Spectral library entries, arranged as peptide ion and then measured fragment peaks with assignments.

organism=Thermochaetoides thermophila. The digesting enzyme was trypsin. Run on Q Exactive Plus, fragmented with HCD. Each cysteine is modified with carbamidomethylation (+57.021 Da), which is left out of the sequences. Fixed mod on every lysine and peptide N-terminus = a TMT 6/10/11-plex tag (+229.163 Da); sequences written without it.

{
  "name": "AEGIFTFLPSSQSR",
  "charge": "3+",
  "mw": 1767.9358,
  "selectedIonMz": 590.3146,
  "peaks": {"1108.621": [23, "b8"], "1022.525": [24, "y9"], "995.538": [127, "b7"], "977.527": [60, "b7-H2O"], "967.544": [39, "a7"], "951.512": 13, "921.477": [59, "y8"], "848.470": [260, "b6"], "830.460": [290, "b6-H2O"], "820.475": [21, "a6"], "804.441": 39, "774.409": [105, "y7"], "747.423": [200, "b5"], "719.429": [18, "a5"], "661.325": [999, "y6"], "644.299": [54, "y6-NH3"], "643.315": [54, "y6-H2O"], "600.354": [343, "b4"], "599.351": 14, "572.359": [64, "a4"], "564.272": [132, "y5"], "487.270": [103, "b3"], "477.241": [46, "y4"], "475.269": 35, "430.248": [27, "b2"], "424.738": 35, "415.733": 77, "401.736": 14, "400.181": [16, "int PSSQ"], "331.166": [119, "y6++"], "301.206": [16, "b1"], "249.123": [25, "int FT"], "233.164": 14, "231.112": [69, "int FT-H2O"], "230.170": [13, "cleaved tag"], "221.128": [27, "int FT-CO"], "185.092": [15, "int PS"], "175.119": [29, "y1"], "173.464": 17, "120.080": [426, "immonium F"]}
}
Confidence in the match: 90%

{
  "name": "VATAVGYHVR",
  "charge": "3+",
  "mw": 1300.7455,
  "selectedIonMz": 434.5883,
  "peaks": {"801.435": [68, "y7"], "775.345": 106, "730.398": [182, "y6"], "728.449": [129, "b6"], "671.428": [71, "b5"], "631.330": [999, "y5"], "614.303": [82, "y5-NH3"], "574.308": [150, "y4"], "572.359": [782, "b4"], "554.349": [158, "b4-H2O"], "544.365": [137, "a4"], "528.333": 65, "501.322": [643, "b3"], "483.311": [266, "b3-H2O"], "473.327": [67, "a3"], "457.297": 89, "457.217": [62, "int VGYH"], "446.243": 53, "437.293": 55, "423.296": 57, "411.245": [263, "y3"], "400.274": [295, "b2"], "394.219": [81, "y3-NH3"], "376.274": 80, "358.150": [158, "int GYH"], "341.192": 61, "329.237": [169, "b1"], "316.168": [86, "y5++"], "301.243": [64, "a1"], "294.686": 66, "274.187": [137, "y2"], "265.163": 198, "248.180": 302, "237.134": [66, "int HV"], "230.170": [220, "cleaved tag"], "206.126": [150, "y3++"], "175.118": [274, "y1"], "173.465": 106, "136.075": [235, "immonium Y"], "110.071": [346, "immonium H"]}
}
Confidence in the match: 99%

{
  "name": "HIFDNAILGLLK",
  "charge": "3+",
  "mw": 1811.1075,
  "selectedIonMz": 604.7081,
  "peaks": {"1210.676": [53, "b9"], "1040.571": [170, "b7"], "972.475": 73, "944.481": 132, "927.487": [619, "b6"], "926.485": 44, "899.494": [89, "a6"], "885.630": [53, "y6"], "856.450": [176, "b5"], "787.405": 120, "772.548": [491, "y5"], "742.407": [154, "b4"], "659.464": [867, "y4"], "642.352": 299, "627.380": [75, "b3"], "602.443": [175, "y3"], "599.296": 39, "586.290": 39, "520.789": [63, "b7++"], "498.277": 43, "489.359": [541, "y2"], "480.312": [148, "b2"], "472.744": 56, "464.247": [999, "b6++"], "463.743": 55, "450.250": 89, "441.735": 38, "428.728": [789, "b5++"], "428.227": 40, "420.215": [56, "b5-NH3++"], "414.731": 132, "376.275": [540, "y1"], "371.707": [161, "b4++"], "367.228": [110, "b1"], "284.196": [46, "int ILG"], "237.123": 43, "230.170": [115, "cleaved tag"], "173.463": 39, "158.083": 393, "120.080": [163, "immonium F"]}
}
Confidence in the match: 99%

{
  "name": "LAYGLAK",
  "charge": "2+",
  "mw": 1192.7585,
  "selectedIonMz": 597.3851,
  "peaks": {"1075.526": 81, "1039.649": 214, "1038.653": 147, "1037.644": 116, "1036.641": 115, "1014.530": 89, "861.432": 88, "851.518": [145, "y6"], "790.395": 72, "780.482": [108, "y5"], "717.397": 134, "700.453": 72, "699.386": 55, "663.386": 100, "617.416": [93, "y4"], "616.350": 49, "603.401": 85, "601.386": 999, "592.350": 95, "544.366": 55, "511.343": 415, "504.333": 179, "494.247": 104, "483.348": 55, "473.328": 50, "463.306": 103, "447.311": [77, "y2"], "433.296": 49, "416.233": 62, "414.290": [91, "b2"], "412.274": 68, "386.696": 52, "386.295": [662, "a2"], "376.275": [220, "y1"], "343.253": [150, "b1"], "315.259": [64, "a1"], "298.139": 73, "248.180": 91, "230.170": [345, "cleaved tag"], "173.469": 64}
}
Confidence in the match: 98%

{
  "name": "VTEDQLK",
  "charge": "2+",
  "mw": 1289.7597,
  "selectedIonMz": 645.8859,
  "peaks": {"1136.648": 703, "1133.638": 999, "1132.639": 333, "1118.625": 82, "1115.617": 96, "1061.603": 244, "962.534": [663, "y6"], "933.508": 89, "915.497": [222, "b6"], "887.507": [57, "a6"], "861.487": [148, "y5"], "856.449": 69, "802.413": [238, "b5"], "774.416": [48, "a5"], "732.444": [206, "y4"], "681.357": 81, "674.354": [711, "b4"], "667.357": 53, "636.881": [190, "prec-H2O++"], "623.872": 101, "617.417": [538, "y3"], "600.391": [85, "y3-NH3"], "592.844": 400, "589.266": 53, "559.327": [151, "b3"], "538.935": 50, "534.829": 110, "534.328": 89, "489.359": [143, "y2"], "430.285": [115, "b2"], "376.274": [368, "y1"], "329.237": [404, "b1"], "301.242": [307, "a1"], "248.180": 81, "230.169": [675, "cleaved tag"], "176.159": 46, "175.118": 42, "173.469": 94, "173.149": 53, "110.071": 94}
}
Confidence in the match: 99%